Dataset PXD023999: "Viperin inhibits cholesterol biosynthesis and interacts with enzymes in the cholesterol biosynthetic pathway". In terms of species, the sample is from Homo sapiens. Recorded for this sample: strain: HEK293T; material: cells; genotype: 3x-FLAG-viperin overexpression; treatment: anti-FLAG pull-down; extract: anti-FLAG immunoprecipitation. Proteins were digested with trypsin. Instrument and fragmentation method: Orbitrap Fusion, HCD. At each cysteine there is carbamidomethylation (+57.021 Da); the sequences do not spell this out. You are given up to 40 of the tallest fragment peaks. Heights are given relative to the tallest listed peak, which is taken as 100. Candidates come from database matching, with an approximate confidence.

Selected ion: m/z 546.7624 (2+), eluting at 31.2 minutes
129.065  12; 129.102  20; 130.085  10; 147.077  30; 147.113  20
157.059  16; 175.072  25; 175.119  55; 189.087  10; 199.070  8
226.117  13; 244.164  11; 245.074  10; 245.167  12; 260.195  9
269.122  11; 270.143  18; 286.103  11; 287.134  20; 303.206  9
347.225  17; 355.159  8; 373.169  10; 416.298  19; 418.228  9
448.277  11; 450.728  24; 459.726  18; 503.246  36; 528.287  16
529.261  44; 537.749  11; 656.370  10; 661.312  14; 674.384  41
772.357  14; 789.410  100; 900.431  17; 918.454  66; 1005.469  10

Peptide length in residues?
9 residues in total.

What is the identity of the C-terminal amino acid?
That is lysine (K).

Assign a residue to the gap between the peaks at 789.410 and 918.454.
A difference of 129.044 is observed; it matches glutamate (E), residue mass 129.043.

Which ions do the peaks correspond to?
y1 = 147.113; y3 = 416.298; y5 = 674.384; y6 = 789.410; y7 = 918.454; y7(2+) = 459.726; y8(2+) = 503.246; b2 = 175.072; y1-H2O = 129.102; y1-NH3 = 130.085; y5-H2O = 656.370; y7-H2O(2+) = 450.728; b2-H2O = 157.059; b3-H2O = 286.103; a2 = 147.077

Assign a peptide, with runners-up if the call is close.
- SSEDEELRK | 99%

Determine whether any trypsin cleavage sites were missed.
Missed after R8; count 1.